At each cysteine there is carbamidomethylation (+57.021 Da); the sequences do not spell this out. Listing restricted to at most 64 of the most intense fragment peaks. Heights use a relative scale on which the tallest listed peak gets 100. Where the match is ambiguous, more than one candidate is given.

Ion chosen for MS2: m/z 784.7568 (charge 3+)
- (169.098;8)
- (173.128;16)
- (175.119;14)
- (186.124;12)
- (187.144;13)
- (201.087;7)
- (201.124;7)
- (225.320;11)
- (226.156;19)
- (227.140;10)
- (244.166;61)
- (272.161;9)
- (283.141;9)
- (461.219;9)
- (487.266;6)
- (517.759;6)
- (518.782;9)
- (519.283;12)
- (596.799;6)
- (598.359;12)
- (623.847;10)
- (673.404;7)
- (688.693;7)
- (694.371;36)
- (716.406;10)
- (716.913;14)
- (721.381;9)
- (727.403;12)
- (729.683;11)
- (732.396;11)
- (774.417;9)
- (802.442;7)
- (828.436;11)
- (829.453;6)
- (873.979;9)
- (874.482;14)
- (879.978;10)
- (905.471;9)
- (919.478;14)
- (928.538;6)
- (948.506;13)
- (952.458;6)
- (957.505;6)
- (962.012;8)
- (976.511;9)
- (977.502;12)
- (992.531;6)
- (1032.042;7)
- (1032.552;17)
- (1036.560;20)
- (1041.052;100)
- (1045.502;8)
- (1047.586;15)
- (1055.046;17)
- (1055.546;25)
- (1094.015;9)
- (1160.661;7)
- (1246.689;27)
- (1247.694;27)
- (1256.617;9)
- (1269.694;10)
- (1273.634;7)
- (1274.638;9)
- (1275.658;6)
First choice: SALPASGREWHLVARPHGWPK
Match confidence: 99%
Modifications: none | Molecular formula: C108H162N34O26 | Calculated mass: 2351.2400 Da | Matched intensity: 44% | Bonds covered: 9 of 20 | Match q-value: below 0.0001 | Order taken from the database: S1-L3, A5-H11, A14-R15, P16-H17, P20-K21
Fragment assignments:
- (169.098;8) internal PA
- (173.128;16) ?
- (175.119;14) ?
- (186.124;12) ?
- (187.144;13) ?
- (201.087;7) ?
- (201.124;7) ?
- (225.320;11) ?
- (226.156;19) y2-H2O
- (227.140;10) y2-NH3
- (244.166;61) y2
- (272.161;9) b3
- (283.141;9) ?
- (461.219;9) ?
- (487.266;6) y4
- (517.759;6) ?
- (518.782;9) ?
- (519.283;12) ?
- (596.799;6) b11++
- (598.359;12) ?
- (623.847;10) ?
- (673.404;7) ?
- (688.693;7) ?
- (694.371;36) b13-NH3++
- (716.406;10) ?
- (716.913;14) ?
- (721.381;9) y6
- (727.403;12) ?
- (729.683;11) ?
- (732.396;11) ?
- (774.417;9) ?
- (802.442;7) ?
- (828.436;11) ?
- (829.453;6) ?
- (873.979;9) ?
- (874.482;14) ?
- (879.978;10) ?
- (905.471;9) ?
- (919.478;14) ?
- (928.538;6) ?
- (948.506;13) y8
- (952.458;6) ?
- (957.505;6) ?
- (962.012;8) b18++
- (976.511;9) ?
- (977.502;12) ?
- (992.531;6) y17++
- (1032.042;7) y18-H2O++
- (1032.552;17) y18-NH3++
- (1036.560;20) ?
- (1041.052;100) y18++
- (1045.502;8) ?
- (1047.586;15) y9
- (1055.046;17) b19++
- (1055.546;25) b19++ 13C
- (1094.015;9) ?
- (1160.661;7) y10
- (1246.689;27) ?
- (1247.694;27) ?
- (1256.617;9) ?
- (1269.694;10) ?
- (1273.634;7) ?
- (1274.638;9) ?
- (1275.658;6) ?
Another precursor seems to contribute: TINRLETVDSGSISIDGKPLPHEGKELAR/4 at m/z 783.92, with y1 at 175.119, y6 at 673.404, y7 at 802.442, y9 at 1036.560, y11 at 1246.689, b12 at 1273.634

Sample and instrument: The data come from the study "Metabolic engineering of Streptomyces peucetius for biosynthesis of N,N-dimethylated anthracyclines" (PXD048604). Sample organism: Streptomyces peucetius subsp. caesius. Proteolysis: trypsin. Spectra from Q Exactive HF, fragmentation method HCD.